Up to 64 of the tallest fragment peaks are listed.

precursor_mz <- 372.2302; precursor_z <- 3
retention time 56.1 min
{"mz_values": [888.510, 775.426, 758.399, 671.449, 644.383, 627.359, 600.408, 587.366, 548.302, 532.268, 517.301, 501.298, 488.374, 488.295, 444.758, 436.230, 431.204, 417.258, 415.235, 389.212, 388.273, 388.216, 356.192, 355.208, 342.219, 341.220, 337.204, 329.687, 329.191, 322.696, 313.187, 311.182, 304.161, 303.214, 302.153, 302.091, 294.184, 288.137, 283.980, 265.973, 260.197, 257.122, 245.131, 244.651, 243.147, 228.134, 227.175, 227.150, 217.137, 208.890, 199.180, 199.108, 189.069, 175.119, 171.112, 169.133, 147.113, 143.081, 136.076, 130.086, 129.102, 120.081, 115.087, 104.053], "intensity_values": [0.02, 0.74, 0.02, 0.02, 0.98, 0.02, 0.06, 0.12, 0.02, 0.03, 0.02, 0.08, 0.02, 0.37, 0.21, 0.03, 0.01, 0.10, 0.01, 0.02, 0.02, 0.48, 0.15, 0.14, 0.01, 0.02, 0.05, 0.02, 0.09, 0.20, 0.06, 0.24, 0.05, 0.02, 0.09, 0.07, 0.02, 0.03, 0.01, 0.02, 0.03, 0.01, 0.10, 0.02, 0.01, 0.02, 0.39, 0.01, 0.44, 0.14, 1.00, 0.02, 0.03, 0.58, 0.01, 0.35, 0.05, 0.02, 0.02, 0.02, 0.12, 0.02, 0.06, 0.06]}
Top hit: ILIMGVANKR, 99%
Formula: C49H91N15O12S
Error: -0.4 ppm
Share of listed intensity explained: 75%
Bond coverage: 9 of 9
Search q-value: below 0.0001
Observed mass: 1113.669 Da
Order taken from the database: none
Explained peaks: 175.119 [y1+]; 303.214 [y2+]; 417.258 [y3+]; 488.295 [y4+]; 244.651 [y4++]; 587.366 [y5+]; 294.184 [y5++]; 644.383 [y6+]; 322.696 [y6++]; 775.426 [y7+]; 388.216 [y7++]; 888.510 [y8+]; 444.758 [y8++]; 501.298 [y9++]; 227.175 [b2+]; 627.359 [y6-NH3+]; 758.399 [y7-NH3+]; 199.180 [a2+]; 171.112 [int. VA]; 189.069 [int. MG]; 217.137 [int. IM-CO]; 228.134 [int. GVA]; 243.147 [int. NK]; 245.131 [int. IM]; 288.137 [int. MGV]; 302.153 [int. IMG]; 415.235 [int. LIMG]; 104.053 [M immonium]

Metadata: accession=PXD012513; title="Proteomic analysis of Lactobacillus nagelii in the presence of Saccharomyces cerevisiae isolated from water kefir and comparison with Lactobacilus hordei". Label-free proteomics of water kefir lactic acid bacteria (Lactobacillus nagelii and Lactobacillus hordei) grown alone or in co-culture with Saccharomyces cerevisiae, to predict metabolic exchange between bacteria and yeast. Cultures were grown in water kefir medium for 10 h in triplicate; this dataset holds a single-culture L. hordei run. Sample conditions: organism: Liquorilactobacillus hordei; strain: TMW 1.1822; material: whole culture cells; treatment: none (single culture); time: 10 hour; medium: water kefir medium. The proteins had been digested by trypsin. MS/MS on Q Exactive HF, fragmentation by HCD.